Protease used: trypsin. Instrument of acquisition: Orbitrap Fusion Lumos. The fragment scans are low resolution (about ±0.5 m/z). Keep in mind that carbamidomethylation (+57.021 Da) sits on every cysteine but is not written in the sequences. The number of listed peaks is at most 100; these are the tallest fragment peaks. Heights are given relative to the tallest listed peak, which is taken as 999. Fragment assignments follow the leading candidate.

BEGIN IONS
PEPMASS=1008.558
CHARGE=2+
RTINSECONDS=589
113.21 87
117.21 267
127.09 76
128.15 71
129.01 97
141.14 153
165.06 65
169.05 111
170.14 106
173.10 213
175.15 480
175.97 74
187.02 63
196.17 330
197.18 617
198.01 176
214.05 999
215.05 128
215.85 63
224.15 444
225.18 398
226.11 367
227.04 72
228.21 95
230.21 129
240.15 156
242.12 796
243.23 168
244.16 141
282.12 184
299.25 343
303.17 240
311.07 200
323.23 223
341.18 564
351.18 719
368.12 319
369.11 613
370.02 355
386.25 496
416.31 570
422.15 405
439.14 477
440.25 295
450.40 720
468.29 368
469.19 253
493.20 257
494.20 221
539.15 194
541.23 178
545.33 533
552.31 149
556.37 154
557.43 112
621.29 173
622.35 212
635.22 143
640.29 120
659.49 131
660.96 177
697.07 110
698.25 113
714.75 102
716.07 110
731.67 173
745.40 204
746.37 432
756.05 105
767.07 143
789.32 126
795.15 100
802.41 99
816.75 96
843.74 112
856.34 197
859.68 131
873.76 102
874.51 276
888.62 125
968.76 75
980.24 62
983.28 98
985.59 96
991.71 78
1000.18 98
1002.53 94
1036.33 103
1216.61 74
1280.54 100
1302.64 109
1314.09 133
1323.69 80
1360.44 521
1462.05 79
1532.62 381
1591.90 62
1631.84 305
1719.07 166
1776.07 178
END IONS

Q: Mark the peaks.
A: 175.15 y1; 214.05 a2; 224.15 b2-H2O; 242.12 b2; 282.12 b3-NH3; 299.25 b3; 303.17 y2; 368.12 b4-H2O; 369.11 b4-NH3; 386.25 b4; 416.31 y3; 468.29 b5-NH3; 545.33 y4; 556.37 b6; 640.29 b7-NH3; 745.40 y6; 859.68 y16++; 874.51 a10; 1302.64 y11

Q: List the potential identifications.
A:
- QLGSVATGSTLQQSLELKR: 0.99